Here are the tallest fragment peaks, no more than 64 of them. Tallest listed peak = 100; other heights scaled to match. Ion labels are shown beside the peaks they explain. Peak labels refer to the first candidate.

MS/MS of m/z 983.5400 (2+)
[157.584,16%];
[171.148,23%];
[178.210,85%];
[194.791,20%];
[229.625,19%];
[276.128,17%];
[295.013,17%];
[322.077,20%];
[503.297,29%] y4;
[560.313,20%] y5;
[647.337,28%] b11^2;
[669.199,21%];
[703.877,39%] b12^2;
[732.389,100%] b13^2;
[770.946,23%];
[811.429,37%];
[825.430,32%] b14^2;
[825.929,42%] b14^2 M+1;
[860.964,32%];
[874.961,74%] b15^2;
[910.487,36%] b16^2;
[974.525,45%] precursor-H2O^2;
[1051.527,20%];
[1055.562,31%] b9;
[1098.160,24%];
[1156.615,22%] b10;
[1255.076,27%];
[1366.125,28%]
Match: RMNIGQILETHLGWVAK
P(correct): 99%
Competing matches: none found
Modified residues: none
Precursor error: +1.8 ppm
Intensity explained: 54%
Backbone bonds with an ion: 8 of 16
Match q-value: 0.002
From protein: DNA-directed RNA polymerase subunit beta (rpoB, P60281)
Residues: 916-932
Neutral mass: 1965.065 Da
Stretches of unproven order: R1-E9

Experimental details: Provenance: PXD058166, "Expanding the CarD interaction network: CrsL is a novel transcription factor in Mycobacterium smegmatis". Organism of origin: Mycolicibacterium smegmatis. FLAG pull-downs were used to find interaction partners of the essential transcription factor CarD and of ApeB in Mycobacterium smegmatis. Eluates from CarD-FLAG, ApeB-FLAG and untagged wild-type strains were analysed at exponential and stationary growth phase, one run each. Anti-FLAG M2 resin immunoprecipitation from lysates, elution with 3x FLAG peptide, tryptic digestion; nanoLC on Acclaim PepMap100 50 cm column coupled to Orbitrap Fusion Lumos, label-free. Recorded for this sample: material: cells; genotype: CarD-FLAG; treatment: anhydrotetracycline induction; dose: 1 ng/mL anhydrotetracycline; time: stationary phase (24 h); medium: Middlebrook 7H9 with 0.2% glycerol and 0.05% Tween 80; extract: anti-FLAG immunoprecipitation eluate. The protease here was trypsin. How were the spectra acquired? On Orbitrap Fusion Lumos, using HCD.